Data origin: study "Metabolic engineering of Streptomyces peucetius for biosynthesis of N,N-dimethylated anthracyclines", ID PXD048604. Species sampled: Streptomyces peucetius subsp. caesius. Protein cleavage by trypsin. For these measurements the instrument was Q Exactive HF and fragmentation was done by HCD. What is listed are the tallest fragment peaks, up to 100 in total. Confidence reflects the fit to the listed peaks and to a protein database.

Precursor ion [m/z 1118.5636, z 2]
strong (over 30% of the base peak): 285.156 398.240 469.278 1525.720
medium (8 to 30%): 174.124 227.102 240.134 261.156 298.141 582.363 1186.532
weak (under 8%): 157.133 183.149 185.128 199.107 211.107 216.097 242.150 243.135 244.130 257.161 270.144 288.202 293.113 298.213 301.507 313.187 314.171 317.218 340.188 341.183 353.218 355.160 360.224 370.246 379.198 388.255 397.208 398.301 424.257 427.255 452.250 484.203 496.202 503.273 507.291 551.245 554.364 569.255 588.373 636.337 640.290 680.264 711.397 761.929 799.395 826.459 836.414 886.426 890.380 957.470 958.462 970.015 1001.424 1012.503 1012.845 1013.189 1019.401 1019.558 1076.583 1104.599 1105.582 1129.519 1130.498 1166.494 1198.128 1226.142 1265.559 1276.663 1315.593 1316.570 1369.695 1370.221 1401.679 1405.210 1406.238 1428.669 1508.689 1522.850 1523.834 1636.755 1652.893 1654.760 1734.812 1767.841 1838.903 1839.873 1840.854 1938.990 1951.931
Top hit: [Carbamidomethyl]-VQIAIEPIEGGDASYEFVNK [0.75] / something else [0.25]
Measured neutral mass: 2235.113 Da
Peak labels:
internal IA-CO 157.13
internal IA 185.13
internal EP-CO 199.11
internal EP 227.10
internal QI 242.15
internal IE 243.14
y2-NH3 244.13
a2 257.16
y2 261.16
b2 285.16
internal YE 293.11
internal IAI 298.21
internal QIA 313.19
internal AIE 314.17
internal IEP 340.19
y3 360.22
a3 370.25
internal PIEG 397.21
b3 398.24
internal IAIE 427.26
b4-NH3 452.25
b4 469.28
y4 507.29
a5 554.36
internal PIEGGD 569.26
b5 582.36
y5 636.34
b6 711.40
y6 799.40
y7 886.43
y8 957.47
y10 1129.52
y11 1186.53
y12 1315.59
y13 1428.67
y14-NH3 1508.69
y14 1525.72
y15-H2O 1636.76
y15 1654.76
y16 1767.84
y17 1838.90